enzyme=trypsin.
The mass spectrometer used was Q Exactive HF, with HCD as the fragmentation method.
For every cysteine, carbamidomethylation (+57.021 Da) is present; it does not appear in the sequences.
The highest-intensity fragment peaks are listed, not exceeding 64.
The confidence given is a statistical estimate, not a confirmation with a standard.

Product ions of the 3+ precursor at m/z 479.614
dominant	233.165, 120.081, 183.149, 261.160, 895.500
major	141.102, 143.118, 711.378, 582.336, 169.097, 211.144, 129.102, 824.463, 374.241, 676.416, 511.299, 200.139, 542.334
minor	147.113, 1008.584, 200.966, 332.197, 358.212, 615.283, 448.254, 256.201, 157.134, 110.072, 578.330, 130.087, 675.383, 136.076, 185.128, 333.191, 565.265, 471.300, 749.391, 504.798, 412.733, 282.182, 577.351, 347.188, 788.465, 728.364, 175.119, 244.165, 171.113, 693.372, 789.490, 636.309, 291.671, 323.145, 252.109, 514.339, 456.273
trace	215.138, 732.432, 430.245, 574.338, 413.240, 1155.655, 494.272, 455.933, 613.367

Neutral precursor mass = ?
1435.820 Da, the result of (m/z minus 1.00728) times 3.

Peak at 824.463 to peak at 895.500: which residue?
The gap is 71.037, which matches alanine (A), residue mass 71.037.

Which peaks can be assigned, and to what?
imm H 110.072
imm F 120.081
y1-H2O 129.102
y1-NH3 130.087
a2 141.102
y1 147.113
int(LA-CO) 157.134
b2 169.097
int(PL-CO) 183.149
int(LA) 185.128
int(PL) 211.144
int(LF-CO) 233.165
int(HN) 252.109
int(LF) 261.160
b3 282.182
y5²⁺ 291.671
int(AHN) 323.145
int(FLA) 332.197
y6-H2O²⁺ 347.188
int(PLF) 358.212
y3 374.241
y7²⁺ 412.733
y8²⁺ 448.254
y12³⁺ 455.933
int(PLFL) 471.300
y4-NH3 494.272
y9²⁺ 504.798
y4 511.299
a5 514.339
b5 542.334
y10²⁺ 578.330
y5 582.336
b6 613.367
y6-H2O 693.372
y6 711.378
y7 824.463
y8 895.500
y9 1008.584
y10 1155.655

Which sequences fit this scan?
* APLFLALEAHNLK [0.99]